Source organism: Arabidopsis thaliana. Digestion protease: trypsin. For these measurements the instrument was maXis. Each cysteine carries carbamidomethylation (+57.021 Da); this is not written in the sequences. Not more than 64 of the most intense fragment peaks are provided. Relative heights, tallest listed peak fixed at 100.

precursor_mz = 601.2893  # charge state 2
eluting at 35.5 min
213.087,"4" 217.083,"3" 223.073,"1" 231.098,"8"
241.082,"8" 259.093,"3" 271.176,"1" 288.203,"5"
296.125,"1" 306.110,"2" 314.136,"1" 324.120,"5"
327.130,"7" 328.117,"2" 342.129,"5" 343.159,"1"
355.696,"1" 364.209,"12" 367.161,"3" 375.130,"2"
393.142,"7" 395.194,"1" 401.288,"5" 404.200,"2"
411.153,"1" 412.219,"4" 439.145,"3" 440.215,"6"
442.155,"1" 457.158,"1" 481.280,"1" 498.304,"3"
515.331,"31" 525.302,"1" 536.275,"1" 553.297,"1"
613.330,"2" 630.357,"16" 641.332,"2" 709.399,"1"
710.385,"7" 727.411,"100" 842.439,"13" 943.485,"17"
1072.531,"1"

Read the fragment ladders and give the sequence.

Precursor at m/z 601.2893 and 2+, hence neutral mass 1200.564 Da.

y-ion ladder, read starting at the C-terminus, from H2O plus a proton (19.018):
y2 288.203: +269.185 = possibly L/I + R (order not shown)
y3 401.288: +113.085 = L/I
y4 515.331: +114.043 = N
y5 630.357: +115.026 = D
y6 727.411: +97.054 = P
y7 842.439: +115.028 = D
y8 943.485: +101.046 = T
y9 1072.531: +129.046 = E
Remainder from the last y ion to MH+: 129.04 = E

Putting the steps together: EETDPDNL[269.185 Da]. This is not a full sequence. L = Leu or Ile.

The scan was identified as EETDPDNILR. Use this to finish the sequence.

The gap of 269.185 is LR, calculated 269.185.
Whole peptide: calculated 1200.562 Da, measured 1200.564.

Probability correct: 0.99
Peak assignments:
y2	288.20
y3	401.29
y4	515.33
y5	630.36
y6	727.41
y6++	364.21
y7	842.44
y8	943.49
y9	1072.53
b2	259.09
y2-NH3	271.18
y4-NH3	498.30
y5-NH3	613.33
y6-H2O	709.40
y6-NH3	710.39
y6-NH3++	355.70
b2-H2O	241.08
b3-H2O	342.13
b4-H2O	457.16
a2	231.10
internal DP	213.09
internal TD	217.08
internal TDP-H2O	296.13
internal TDP	314.14
internal PDN	327.13
internal DPD	328.12
internal DNI	343.16
internal PDNI	440.22
internal DPDN	442.16
internal PDNIL	553.30